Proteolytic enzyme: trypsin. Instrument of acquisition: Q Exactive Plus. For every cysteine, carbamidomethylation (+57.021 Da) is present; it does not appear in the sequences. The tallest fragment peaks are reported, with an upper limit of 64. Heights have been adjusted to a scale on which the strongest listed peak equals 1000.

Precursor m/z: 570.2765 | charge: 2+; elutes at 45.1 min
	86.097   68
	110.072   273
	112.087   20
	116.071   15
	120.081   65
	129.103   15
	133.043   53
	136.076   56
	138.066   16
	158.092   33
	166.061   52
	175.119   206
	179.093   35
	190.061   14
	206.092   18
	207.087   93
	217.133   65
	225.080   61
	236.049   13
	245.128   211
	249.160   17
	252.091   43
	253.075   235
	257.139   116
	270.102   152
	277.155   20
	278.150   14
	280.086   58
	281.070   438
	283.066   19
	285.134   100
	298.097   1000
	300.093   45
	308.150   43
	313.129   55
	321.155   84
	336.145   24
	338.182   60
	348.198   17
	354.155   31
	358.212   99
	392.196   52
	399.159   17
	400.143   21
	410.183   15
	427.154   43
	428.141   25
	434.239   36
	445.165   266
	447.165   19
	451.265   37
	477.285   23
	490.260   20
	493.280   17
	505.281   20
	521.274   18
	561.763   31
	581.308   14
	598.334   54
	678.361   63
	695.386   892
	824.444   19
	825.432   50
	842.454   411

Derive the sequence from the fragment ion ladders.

The precursor ion (m/z 570.2765, charge 2+) has a neutral mass of 1138.538 Da.

y-ion ladder, read starting at the C-terminus, from H2O plus a proton (19.018):
y1 175.119: +156.101 = R
y2 338.182: +163.063 = Y
y3 451.265: +113.083 = L/I
y4 598.334: +147.069 = F
y5 695.386: +97.052 = P
y6 842.454: +147.068 = F
The last y ion falls 297.09 short of MH+, which corresponds to possibly C(+57.02) + H

Beginning at a proton (1.007), read the b ions from the N-terminus:
b2 298.097: +297.090 = possibly C(+57.02) + H
b3 445.165: +147.068 = F

Partial sequence: [297.090]FPFLYR. Any L could be I.

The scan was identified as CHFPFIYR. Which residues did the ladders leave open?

- C(+57.02)H: calculated 297.090, observed 297.090
Calculated mass 1138.538 Da; observed 1138.538 Da.

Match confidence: confident
Assigned peaks: 86.097 imm. L/I; 110.072 imm. H; 112.087 imm. R-NH3; 120.081 imm. F; 133.043 a1; 136.076 imm. Y; 158.092 y1-NH3; 175.119 y1; 217.133 internal FP-CO; 245.128 internal FP; 249.160 internal IY-CO; 257.139 internal HF-CO; 270.102 a2; 277.155 internal IY; 280.086 b2-H2O; 285.134 internal HF; 298.097 b2; 321.155 y2-NH3; 336.145 b5-H2O²⁺; 338.182 y2; 348.198 y5²⁺; 358.212 internal PFI; 392.196 internal FPF; 427.154 b3-H2O; 434.239 y3-NH3; 445.165 b3; 451.265 y3; 490.260 y7²⁺; 505.281 internal FPFI; 521.274 internal PFIY; 561.763 prec-NH3²⁺; 581.308 y4-NH3; 598.334 y4; 678.361 y5-NH3; 695.386 y5; 825.432 y6-NH3; 842.454 y6